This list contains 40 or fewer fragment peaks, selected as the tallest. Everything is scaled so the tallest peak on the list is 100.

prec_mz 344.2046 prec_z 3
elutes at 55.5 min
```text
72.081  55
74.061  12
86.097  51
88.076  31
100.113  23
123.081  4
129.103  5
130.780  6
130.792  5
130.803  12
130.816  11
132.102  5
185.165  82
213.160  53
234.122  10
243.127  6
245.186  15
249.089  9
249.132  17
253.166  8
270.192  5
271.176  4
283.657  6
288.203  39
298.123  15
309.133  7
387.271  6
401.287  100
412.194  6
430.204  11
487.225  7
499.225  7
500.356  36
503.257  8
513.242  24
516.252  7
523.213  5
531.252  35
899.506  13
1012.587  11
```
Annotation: 132.102 = y1 +L, 288.203 = y2 +R, 401.287 = y3 +L, 500.356 = y4 +V, 430.204 = b4, 531.252 = b5 +T, 899.506 = b8 +VLR, 270.192 = y2-H2O, 271.176 = y2-NH3, 412.194 = b4-H2O, 513.242 = b5-H2O, 503.257 = a5, 185.165 = int(VL-CO), 213.160 = int(VL), 72.081 = imm. V, 74.061 = imm. T, 86.097 = imm. L/I
Plausible peptides: {"ARDSTVLRL": "confident"}
Chemical formula: C43H79N15O14
Share of listed intensity explained: 70%
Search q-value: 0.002
From protein: Patatin-like phospholipase domain-containing protein 6 (PNPLA6, Q8IY17)
Position in protein: 288-296
Species: Homo sapiens
Observed mass: 1029.592 Da
Residues the ladder does not order: A1-S4

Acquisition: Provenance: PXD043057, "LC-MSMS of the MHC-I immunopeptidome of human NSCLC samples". The sample was prepared from Homo sapiens. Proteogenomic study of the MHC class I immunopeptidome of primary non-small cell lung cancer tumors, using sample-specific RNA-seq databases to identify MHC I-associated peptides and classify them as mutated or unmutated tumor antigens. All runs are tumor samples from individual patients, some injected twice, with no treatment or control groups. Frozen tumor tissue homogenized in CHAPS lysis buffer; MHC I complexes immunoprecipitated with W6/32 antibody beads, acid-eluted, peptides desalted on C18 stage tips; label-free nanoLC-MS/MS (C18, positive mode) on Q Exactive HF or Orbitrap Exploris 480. Experimental condition: material: lung tumor tissue; clinical group: non-small cell lung carcinoma; extract: MHC class I immunoprecipitation (W6/32), eluted peptides. Note that the peptides were measured with no protease digestion.